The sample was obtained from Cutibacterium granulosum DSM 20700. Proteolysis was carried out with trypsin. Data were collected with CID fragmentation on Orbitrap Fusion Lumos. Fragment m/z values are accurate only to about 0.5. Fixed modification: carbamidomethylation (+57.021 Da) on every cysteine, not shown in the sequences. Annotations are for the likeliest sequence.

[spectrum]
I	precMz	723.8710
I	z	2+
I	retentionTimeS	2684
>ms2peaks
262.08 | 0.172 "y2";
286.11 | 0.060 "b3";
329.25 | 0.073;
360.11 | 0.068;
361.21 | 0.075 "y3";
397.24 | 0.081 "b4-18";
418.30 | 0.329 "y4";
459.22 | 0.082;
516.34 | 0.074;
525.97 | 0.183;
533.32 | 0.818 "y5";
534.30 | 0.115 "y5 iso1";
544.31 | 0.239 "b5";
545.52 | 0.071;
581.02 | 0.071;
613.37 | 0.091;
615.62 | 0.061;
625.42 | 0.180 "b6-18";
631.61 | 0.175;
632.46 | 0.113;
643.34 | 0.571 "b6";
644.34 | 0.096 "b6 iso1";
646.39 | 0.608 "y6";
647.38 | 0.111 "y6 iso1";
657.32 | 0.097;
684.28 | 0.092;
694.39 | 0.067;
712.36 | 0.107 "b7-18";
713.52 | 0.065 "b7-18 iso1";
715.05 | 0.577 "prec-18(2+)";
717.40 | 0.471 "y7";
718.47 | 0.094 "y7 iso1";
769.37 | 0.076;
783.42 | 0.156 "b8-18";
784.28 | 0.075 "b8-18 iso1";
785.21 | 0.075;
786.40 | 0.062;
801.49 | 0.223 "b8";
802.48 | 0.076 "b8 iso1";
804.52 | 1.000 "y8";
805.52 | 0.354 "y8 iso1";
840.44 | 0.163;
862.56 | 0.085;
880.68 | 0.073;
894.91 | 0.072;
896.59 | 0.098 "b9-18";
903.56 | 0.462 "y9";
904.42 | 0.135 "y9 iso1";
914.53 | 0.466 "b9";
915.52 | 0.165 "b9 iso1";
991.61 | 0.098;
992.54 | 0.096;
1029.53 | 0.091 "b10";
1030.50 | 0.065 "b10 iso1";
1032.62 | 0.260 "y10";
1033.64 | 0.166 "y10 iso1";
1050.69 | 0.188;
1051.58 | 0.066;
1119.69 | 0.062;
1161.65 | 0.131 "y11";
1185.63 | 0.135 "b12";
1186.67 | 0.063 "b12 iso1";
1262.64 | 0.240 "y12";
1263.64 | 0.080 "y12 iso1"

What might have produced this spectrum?
AITEEVSAIDGVDK (confident)

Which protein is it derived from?
HMA domain-containing protein (L860_08720, A0A9X5R0P8), residues 18 to 31; the same sequence is also encoded elsewhere (other genes: 1).

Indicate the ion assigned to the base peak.
The peak at m/z 804.52 belongs to y8, i.e. the last 8 residues (SAIDGVDK), charge 1+.

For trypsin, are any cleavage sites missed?
Zero.

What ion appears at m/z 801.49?
m/z 801.49 is assigned as b8, that is, the first 8 residues (AITEEVSA), charge 1+.